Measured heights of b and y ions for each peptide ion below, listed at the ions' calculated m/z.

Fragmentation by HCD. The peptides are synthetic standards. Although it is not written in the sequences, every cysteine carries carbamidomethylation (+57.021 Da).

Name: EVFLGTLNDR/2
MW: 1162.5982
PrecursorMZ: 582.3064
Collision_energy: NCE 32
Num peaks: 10
175.119 8 y1
229.118 29 b2
290.146 1 y2
376.187 14 b3
404.189 7 y3
517.273 11 y4
618.321 14 y5
675.342 100 y6
788.426 33 y7
935.495 34 y8

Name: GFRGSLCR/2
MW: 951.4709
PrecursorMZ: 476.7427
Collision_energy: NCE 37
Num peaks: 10
175.119 87 y1
205.097 26 b2
335.150 6 y2
361.198 12 b3
448.234 18 y3
505.252 17 b5
535.266 17 y4
592.287 100 y5
618.336 43 b6
778.366 14 b7

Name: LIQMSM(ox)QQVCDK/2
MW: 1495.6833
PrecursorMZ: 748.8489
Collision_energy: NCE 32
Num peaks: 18
147.113 29 y1
227.175 49 b2
262.140 33 y2
355.234 71 b3
422.170 100 y3
486.274 7 b4
506.215 11 y8 2+
521.239 56 y4
571.736 4 y9 2+
635.765 7 y10 2+
649.297 29 y5
720.342 20 b6
777.356 27 y6
848.400 25 b7
924.391 16 y7
1011.423 87 y8
1142.464 56 y9
1270.522 25 y10